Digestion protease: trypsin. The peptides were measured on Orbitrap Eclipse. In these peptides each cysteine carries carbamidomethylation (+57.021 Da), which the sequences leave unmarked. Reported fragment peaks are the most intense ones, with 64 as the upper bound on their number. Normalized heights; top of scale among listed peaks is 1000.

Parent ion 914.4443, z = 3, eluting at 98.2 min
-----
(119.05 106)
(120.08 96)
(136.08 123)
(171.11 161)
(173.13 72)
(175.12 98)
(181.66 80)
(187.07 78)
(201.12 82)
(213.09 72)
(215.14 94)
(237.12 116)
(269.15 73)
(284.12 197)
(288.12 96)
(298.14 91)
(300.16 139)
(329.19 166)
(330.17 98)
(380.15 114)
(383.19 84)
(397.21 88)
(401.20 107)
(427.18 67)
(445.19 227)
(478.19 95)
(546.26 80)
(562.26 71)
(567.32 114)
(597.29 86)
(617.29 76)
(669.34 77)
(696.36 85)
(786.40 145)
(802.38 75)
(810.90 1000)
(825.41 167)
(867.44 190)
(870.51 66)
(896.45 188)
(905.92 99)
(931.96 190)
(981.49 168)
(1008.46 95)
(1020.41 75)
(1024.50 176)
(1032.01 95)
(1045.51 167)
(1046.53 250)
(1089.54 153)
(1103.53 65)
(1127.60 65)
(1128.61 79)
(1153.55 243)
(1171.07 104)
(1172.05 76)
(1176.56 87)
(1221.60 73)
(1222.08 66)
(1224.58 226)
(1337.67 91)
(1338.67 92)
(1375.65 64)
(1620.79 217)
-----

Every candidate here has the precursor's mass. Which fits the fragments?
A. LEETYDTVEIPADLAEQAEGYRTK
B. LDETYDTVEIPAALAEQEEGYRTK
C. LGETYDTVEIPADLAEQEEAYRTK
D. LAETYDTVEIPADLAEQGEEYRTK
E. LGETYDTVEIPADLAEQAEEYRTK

Pick E, LGETYDTVEIPADLAEQAEEYRTK.

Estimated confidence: almost certain
Fragment assignments: 136.08 = imm Y; 171.11 = b2; 173.13 = internal TV-CO; 187.07 = internal GE; 201.12 = internal TV; 284.12 = internal PAD; 288.12 = internal GET; 300.16 = b3; 330.17 = internal TVE; 380.15 = internal TYD; 383.19 = b4-H2O; 397.21 = internal IPAD; 401.20 = b4; 445.19 = internal DTVE; 546.26 = b5-H2O; 567.32 = y4; 597.29 = internal PADLAE; 669.34 = y11++; 696.36 = y5; 802.38 = y14-NH3++; 810.90 = y14++; 825.41 = y6; 867.44 = y15++; 896.45 = y7; 931.96 = y16++; 981.49 = y17++; 1008.46 = b9; 1024.50 = y8; 1032.01 = y18++; 1089.54 = y19++; 1103.53 = b10-H2O; 1153.55 = y9; 1171.07 = y20++; 1221.60 = y21++; 1224.58 = y10; 1337.67 = y11; 1338.67 = y11 isotope; 1620.79 = y14